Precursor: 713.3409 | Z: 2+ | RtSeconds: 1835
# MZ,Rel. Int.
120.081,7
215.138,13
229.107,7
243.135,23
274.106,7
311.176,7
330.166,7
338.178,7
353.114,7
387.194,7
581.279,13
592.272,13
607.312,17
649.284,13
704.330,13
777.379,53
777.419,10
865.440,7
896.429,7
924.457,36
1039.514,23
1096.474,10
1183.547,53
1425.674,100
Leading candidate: IESGDFPVNEYR (0.90)
Modifications: none
Chemical formula: C63H92N16O22
Share of listed intensity explained: 80%
Bonds covered: 7 of 11
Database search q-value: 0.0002
Protein: Biofilm regulator (bssS, Q8X8N9)
Position in protein: 71-82
Observed mass: 1424.667 Da
Peaks accounted for: {"120.081": "Imm-F", "215.138": "a2", "243.135": "b2", "274.106": "int. ESG", "330.166": "b3", "338.178": "y2", "387.194": "b4", "581.279": "y4", "592.272": "y10²⁺", "649.284": "b6", "704.330": "p-H2O²⁺", "777.379": "y6", "924.457": "y7", "1183.547": "y10", "1425.674": "p"}

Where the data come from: A mycobacterial DNA-binding protein with a long lysine-rich intrinsically disordered region was analysed for post-translational modifications by limited trypsin proteolysis. The native mycobacterial protein was compared with a recombinant version expressed in E. coli, which lacked the lysine methylation. Purified protein subjected to limited proteolysis with trypsin; peptides analysed by LC-MS/MS on a TripleTOF 5600. Digest: trypsin. Measurements were performed with TripleTOF 5600 as the instrument.